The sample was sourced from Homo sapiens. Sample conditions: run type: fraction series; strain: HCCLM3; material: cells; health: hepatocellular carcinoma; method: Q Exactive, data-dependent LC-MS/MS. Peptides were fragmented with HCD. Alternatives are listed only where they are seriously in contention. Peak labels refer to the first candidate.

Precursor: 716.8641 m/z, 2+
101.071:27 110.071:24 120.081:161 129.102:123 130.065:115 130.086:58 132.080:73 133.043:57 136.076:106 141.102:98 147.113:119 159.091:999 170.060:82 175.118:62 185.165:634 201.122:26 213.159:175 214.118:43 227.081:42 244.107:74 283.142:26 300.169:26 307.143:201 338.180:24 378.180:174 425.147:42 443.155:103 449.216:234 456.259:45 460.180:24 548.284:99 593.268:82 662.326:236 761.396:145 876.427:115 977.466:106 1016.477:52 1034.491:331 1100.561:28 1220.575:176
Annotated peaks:
147.113: y(1)
307.143: y(2)
378.180: y(3)
449.216: y(4)
548.284: y(5)
662.326: y(6)
761.396: y(7)
876.427: y(8)
977.466: y(9)
1034.491: y(10)
1220.575: y(11)
213.159: b(2)
456.259: b(4)
129.102: y(1)-H2O
130.086: y(1)-NH3
1016.477: y(10)-H2O
185.165: a(2)
214.118: int. VN
244.107: int. WG
300.169: int. IW
460.180: int. WGTD
133.043: immonium C(cam)
159.091: immonium W
Potential peptides:
1. VIWGTDVNVAAC(cam)K | very high, 99%
Mods: carbamidomethylation on C12; Elemental formula: C63H101N17O19S; Calculated monoisotopic mass: 1431.7180 Da; Observed mass: 1431.714 Da; Residues the ladder does not order: V1-I2